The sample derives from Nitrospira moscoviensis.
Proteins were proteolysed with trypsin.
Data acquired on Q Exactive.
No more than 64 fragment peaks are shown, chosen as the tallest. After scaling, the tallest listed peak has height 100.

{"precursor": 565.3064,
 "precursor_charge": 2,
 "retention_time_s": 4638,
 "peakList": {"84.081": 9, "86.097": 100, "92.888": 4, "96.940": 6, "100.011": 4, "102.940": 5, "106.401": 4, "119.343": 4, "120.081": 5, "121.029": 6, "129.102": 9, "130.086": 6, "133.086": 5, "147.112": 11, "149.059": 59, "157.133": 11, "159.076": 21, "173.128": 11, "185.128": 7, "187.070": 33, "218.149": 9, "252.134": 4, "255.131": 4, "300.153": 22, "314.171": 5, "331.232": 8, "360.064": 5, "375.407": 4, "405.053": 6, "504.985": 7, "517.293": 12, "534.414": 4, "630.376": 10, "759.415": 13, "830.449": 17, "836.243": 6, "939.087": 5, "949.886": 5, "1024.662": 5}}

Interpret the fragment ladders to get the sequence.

From precursor m/z 565.3064 and charge 2+, the neutral mass comes to 1128.598 Da.

y series from the C-terminal end, starting value H2O + H+ (19.018):
y1 147.112: +128.094 = K
y2 218.149: +71.037 = A
y3 331.232: +113.083 = L/I
y ion 517.293: +186.061 = a gap that may be W, or A + D, or E + G (this step gives no order)
y ion 630.376: +113.083 = L/I
y ion 759.415: +129.039 = E
y ion 830.449: +71.034 = A
Going from the last y ion to the whole peptide (MH+): 299.16 = a gap that may be L/I + W (this step gives no order)

b ladder as read from the N-terminus, with a proton (1.007) as the base:
b ion 187.070: +186.063 = a gap that may be W, or A + D, or E + G (this step gives no order)
b ion 300.153: +113.083 = L/I

That gives (186.063 Da)LAEL(186.061 Da)LAK; these steps do not settle the rest. Each L may be isoleucine.

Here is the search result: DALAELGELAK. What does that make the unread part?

DA accounts for the 186.063 gap (calc. 186.064).
GE accounts for the 186.061 gap (calc. 186.064).
The peptide's calculated mass is 1128.603 Da.

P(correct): 99%
Peak labels: 147.112 -> y1; 218.149 -> y2; 331.232 -> y3; 517.293 -> y5; 630.376 -> y6; 759.415 -> y7; 830.449 -> y8; 187.070 -> b2; 300.153 -> b3; 129.102 -> y1-H2O; 130.086 -> y1-NH3; 159.076 -> a2; 157.133 -> AL-CO internal; 185.128 -> AL internal; 314.171 -> LAE internal; 84.081 -> immonium K-NH3; 86.097 -> immonium L/I